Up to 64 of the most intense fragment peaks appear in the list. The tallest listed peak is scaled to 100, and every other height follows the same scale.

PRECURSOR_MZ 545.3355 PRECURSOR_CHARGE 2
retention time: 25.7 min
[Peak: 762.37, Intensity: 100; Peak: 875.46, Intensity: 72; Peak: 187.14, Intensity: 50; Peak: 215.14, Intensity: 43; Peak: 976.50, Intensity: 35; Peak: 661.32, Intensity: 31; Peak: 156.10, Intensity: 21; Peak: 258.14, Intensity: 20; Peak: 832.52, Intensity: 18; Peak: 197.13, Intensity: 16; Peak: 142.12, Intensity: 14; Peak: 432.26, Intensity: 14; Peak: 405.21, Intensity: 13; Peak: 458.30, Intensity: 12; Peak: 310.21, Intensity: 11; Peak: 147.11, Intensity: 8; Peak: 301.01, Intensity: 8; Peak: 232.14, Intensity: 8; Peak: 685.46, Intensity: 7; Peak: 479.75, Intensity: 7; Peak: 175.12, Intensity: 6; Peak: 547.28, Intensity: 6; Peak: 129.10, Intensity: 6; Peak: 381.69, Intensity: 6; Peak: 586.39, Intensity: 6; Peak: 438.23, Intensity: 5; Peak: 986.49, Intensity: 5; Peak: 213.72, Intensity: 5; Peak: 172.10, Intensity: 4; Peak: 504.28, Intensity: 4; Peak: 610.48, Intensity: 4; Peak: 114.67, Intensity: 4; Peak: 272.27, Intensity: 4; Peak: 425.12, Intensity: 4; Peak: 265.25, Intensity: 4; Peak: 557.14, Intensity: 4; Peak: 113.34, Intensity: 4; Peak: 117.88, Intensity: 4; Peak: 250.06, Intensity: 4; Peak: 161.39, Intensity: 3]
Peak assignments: 258.14: b2; 832.52: y7; 405.21: b3; 458.30: y4; 147.11: y1; 685.46: y6; 129.10: y1-H2O; 586.39: y5; 504.28: b4
Leading candidate: GK(lac)FVKPTLK - 35%
Measured neutral mass: 1088.656 Da

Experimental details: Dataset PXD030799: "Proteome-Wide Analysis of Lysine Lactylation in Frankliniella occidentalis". Sampled organism(s): Frankliniella sp. BIOUG14947-G11. Recorded for this sample: material: whole insect; extract: anti-lactyllysine immunoaffinity enrichment. Proteins were subjected to digestion with trypsin. Peptides were fragmented with HCD and the spectra were recorded on Q Exactive HF.